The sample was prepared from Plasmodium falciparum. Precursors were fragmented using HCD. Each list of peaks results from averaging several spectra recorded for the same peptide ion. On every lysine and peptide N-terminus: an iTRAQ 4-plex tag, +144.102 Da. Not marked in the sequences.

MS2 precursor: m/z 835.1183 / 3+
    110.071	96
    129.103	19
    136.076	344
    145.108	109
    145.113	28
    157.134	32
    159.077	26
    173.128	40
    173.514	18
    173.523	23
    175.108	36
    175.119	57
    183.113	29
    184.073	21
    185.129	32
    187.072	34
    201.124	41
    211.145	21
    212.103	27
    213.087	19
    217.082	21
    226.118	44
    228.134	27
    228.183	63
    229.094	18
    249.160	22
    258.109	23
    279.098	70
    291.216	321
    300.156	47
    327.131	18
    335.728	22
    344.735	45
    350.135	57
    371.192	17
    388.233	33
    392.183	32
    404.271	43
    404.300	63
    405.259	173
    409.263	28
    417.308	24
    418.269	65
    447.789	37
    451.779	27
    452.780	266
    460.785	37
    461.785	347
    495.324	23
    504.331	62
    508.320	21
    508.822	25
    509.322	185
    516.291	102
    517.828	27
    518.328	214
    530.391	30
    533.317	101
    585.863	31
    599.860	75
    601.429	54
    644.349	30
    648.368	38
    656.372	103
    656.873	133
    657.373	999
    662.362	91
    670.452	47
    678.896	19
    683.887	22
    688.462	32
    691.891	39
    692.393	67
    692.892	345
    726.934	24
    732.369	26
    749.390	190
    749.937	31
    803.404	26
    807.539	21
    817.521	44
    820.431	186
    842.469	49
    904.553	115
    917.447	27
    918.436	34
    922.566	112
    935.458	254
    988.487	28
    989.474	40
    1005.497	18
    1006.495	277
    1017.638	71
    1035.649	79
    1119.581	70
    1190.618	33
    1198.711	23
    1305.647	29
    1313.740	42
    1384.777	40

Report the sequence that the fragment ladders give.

Precursor at m/z 835.1183 and 3+, hence neutral mass 2502.333 Da.

y series, read from the C-terminus, beginning at water plus a proton (19.018):
y1 291.216: +272.198 = K(+144.10)
y2 405.259: +114.043 = N
y3 533.317: +128.058 = Q
y4 662.362: +129.045 = E
y5 749.390: +87.028 = S
y6 820.431: +71.041 = A
y7 935.458: +115.027 = D
y8 1006.495: +71.037 = A
y9 1119.581: +113.086 = L/I
y10 1190.618: +71.037 = A
y11 1305.647: +115.029 = D
Final y -> MH+: 1197.69 = a gap, not read here

Take a proton (1.007) as the start and read the b series from the N-terminus:
b1 417.308: +416.301 = K(+144.10) with the terminal +144.10
b2 530.391: +113.083 = L/I
b3 601.429: +71.038 = A
b4 688.462: +87.033 = S
b6 922.566: +234.104 = a gap that fits A + Y, or F + S, or H + P (order open)
b7 1035.649: +113.083 = L/I
b8 1198.711: +163.062 = Y
b9 1313.740: +115.029 = D
b10 1384.777: +71.037 = A

Sequence with mass gaps: KLAS(234.104 Da)LYDALADASEQNK. L is written for L/I.

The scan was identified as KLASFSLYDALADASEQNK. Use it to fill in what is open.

The gap of 234.104 is FS, calculated 234.100.
Calculated mass 2502.333 Da; observed 2502.333 Da.

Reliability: 0.99
Ions assigned: 136.076 imm Y, 145.108 whole tag, 157.134 LA-CO internal, 159.077 AS internal, 173.128 SL-CO internal, 183.113 SL-H2O internal, 185.129 LA internal, 187.072 DA internal, 201.124 SL internal, 217.082 SE internal, 258.109 EQ internal, 279.098 YD internal, 291.216 y1, 300.156 DAL internal, 335.728 b4-H2O^2+, 344.735 b4^2+, 350.135 YDA internal, 371.192 DALA internal, 388.233 y2-NH3, 392.183 LYD internal, 405.259 y2, 409.263 b5-H2O^2+, 417.308 b1, 418.269 b5^2+, 452.780 b6-H2O^2+, 461.785 b6^2+, 509.322 b7-H2O^2+, 516.291 y3-NH3, 518.328 b7^2+, 530.391 b2, 533.317 y3, 599.860 b8^2+, 601.429 b3, 644.349 y4-H2O, 648.368 b9-H2O^2+, 657.373 b9^2+, 662.362 y4, 670.452 b4-H2O, 683.887 b10-H2O^2+, 688.462 b4, 692.892 b10^2+, 732.369 y5-NH3, 749.390 y5, 803.404 y6-NH3, 817.521 b5-H2O, 820.431 y6, 842.469 b13^2+, 904.553 b6-H2O, 917.447 y7-H2O, 918.436 y7-NH3, 922.566 b6, 935.458 y7, 988.487 y8-H2O, 989.474 y8-NH3, 1006.495 y8, 1017.638 b7-H2O, 1035.649 b7, 1119.581 y9, 1190.618 y10, 1198.711 b8, 1305.647 y11, 1313.740 b9, 1384.777 b10